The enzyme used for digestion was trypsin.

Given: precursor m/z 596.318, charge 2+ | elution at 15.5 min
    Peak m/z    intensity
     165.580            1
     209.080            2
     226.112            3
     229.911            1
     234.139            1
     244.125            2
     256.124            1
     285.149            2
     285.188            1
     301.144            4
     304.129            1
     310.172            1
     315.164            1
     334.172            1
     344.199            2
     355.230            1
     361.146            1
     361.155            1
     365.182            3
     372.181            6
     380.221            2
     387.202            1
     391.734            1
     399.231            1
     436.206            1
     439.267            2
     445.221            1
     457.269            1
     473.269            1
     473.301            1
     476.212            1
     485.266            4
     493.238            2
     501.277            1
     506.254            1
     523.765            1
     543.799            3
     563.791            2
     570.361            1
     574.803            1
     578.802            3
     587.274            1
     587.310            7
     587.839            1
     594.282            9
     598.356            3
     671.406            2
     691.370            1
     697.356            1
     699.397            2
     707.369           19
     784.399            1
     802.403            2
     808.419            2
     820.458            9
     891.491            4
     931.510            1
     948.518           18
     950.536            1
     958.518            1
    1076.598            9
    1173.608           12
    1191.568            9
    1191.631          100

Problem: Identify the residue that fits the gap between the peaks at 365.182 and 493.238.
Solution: It works out to 128.056, which fits glutamine (Q) (residue mass 128.059).

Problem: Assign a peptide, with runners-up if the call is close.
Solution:
1) DKGAILTQMSK, probability 99%

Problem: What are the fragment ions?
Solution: 365.182 is y3, 493.238 is y4, 594.282 is y5, 707.369 is y6, 820.458 is y7, 891.491 is y8, 948.518 is y9, 1076.598 is y10, 244.125 is b2, 301.144 is b3, 372.181 is b4, 485.266 is b5, 598.356 is b6, 699.397 is b7, 958.518 is b9, 476.212 is y4-NH3, 931.510 is y9-NH3, 234.139 is b5-H2O++, 671.406 is a7, 587.310 is prec-H2O++, 1191.631 is prec, 355.230 is int GAIL